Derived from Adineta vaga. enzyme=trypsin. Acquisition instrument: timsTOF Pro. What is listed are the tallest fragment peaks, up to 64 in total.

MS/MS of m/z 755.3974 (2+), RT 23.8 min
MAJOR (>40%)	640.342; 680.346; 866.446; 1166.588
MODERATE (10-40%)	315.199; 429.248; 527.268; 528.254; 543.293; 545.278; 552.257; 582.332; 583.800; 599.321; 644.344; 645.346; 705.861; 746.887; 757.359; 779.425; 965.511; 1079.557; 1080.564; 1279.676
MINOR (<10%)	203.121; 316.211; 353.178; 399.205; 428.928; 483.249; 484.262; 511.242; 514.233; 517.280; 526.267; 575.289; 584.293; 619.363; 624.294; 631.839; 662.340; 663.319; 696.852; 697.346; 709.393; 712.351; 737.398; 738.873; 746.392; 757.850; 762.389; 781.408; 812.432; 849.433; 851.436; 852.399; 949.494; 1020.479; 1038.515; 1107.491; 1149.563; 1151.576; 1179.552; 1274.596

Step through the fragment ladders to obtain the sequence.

Given a precursor m/z of 755.3974 and a charge of 2+, the neutral mass equals 1508.780 Da.

y ladder as read from the C-terminus, with water plus a proton (19.018) as the base:
y? 315.199: +296.181 = a stretch of undetermined residues
y? 429.248: +114.049 = N
y? 543.293: +114.045 = N
y? 680.346: +137.053 = H
y? 779.425: +99.079 = V
y? 866.446: +87.021 = S
y? 965.511: +99.065 = V
y? 1079.557: +114.046 = N
y? 1166.588: +87.031 = S
y? 1279.676: +113.088 = L/I
Last y ion to MH+: 230.11 = possibly M + V (order not shown)

b ladder, starting at 1.007 for a proton, read from the N-terminus:
b? 545.278: +544.271 = a stretch of undetermined residues
b? 644.344: +99.066 = V

Reading, N- to C-terminus: <230.11>LSNVSVHNN<296.181> (unresolved stretches are given as masses). Any L could be I.

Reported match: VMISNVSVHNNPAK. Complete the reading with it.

Gap 230.11 -> VM (230.109)
Gap 296.181 -> PAK (296.185)
The whole peptide comes to 1508.777 Da, against 1508.780 measured.

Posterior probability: 99%
Assigned peaks:
- 203.121: a2
- 315.199: y3
- 316.211: a3
- 429.248: y4
- 484.262: b9²⁺
- 517.280: a5
- 526.267: y5-NH3
- 527.268: b5-H2O
- 528.254: b5-NH3
- 543.293: y5
- 545.278: b5
- 575.289: y11-NH3²⁺
- 583.800: y11²⁺
- 631.839: y12-NH3²⁺
- 640.342: y12²⁺
- 644.344: b6
- 663.319: y6-NH3
- 680.346: y6
- 696.852: y13-H2O²⁺
- 697.346: y13-NH3²⁺
- 705.861: y13²⁺
- 746.392: precursor-H2O²⁺
- 746.887: precursor-NH3²⁺
- 762.389: y7-NH3
- 779.425: y7
- 812.432: b8-H2O
- 849.433: y8-NH3
- 866.446: y8
- 949.494: b9-H2O
- 965.511: y9
- 1079.557: y10
- 1080.564: y10+i
- 1149.563: y11-NH3
- 1166.588: y11
- 1279.676: y12